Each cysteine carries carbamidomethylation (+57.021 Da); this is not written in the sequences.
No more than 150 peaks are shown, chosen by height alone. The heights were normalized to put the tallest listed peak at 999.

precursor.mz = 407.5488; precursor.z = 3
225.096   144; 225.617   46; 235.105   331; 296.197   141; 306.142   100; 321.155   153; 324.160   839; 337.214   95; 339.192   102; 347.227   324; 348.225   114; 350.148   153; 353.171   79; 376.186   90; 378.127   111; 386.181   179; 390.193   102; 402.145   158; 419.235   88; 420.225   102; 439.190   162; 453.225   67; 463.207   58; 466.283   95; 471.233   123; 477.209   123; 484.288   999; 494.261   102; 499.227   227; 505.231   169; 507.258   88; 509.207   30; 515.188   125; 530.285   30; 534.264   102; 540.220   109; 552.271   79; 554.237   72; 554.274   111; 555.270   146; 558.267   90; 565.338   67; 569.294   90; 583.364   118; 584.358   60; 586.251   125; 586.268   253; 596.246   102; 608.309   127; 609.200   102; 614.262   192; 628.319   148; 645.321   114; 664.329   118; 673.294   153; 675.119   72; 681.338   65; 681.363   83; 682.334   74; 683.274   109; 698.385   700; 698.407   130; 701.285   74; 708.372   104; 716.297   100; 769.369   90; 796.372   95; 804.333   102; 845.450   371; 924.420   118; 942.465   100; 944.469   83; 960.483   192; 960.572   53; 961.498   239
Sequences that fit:
1. LFDFDVHSLK | confident, 99%
Mods: none
Elemental formula: C58H85N13O16
Precursor error: +0.7 ppm
Intensity explained: 32%
Bond coverage: 7 of 9
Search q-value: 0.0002
Protein match: AsmA-like C-terminal region (SAMN05444388_101602, A0A1M5GWU3)
Location: 191-200
Order not fixed by the main ion series: S8-K10
Annotation: 484.288 (y4) | 698.385 (y6) | 845.450 (y7) | 347.227 (y3) | 499.227 (internal-FDVH) | 960.483 (y8) | 583.364 (y5) | 378.127 (internal-DFD) | 554.274 (y9(2+)) | 942.465 (y8-H2O) | 466.283 (y4-H2O) | 376.186 (b3) | 681.363 (y6-NH3) | 565.338 (y5-H2O)

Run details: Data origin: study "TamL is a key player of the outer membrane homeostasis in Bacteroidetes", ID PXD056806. Taxon: Flavobacterium johnsoniae. Experimental condition: medium: CYE medium. The protein sample was treated with trypsin for digestion. The spectra were recorded on timsTOF Pro.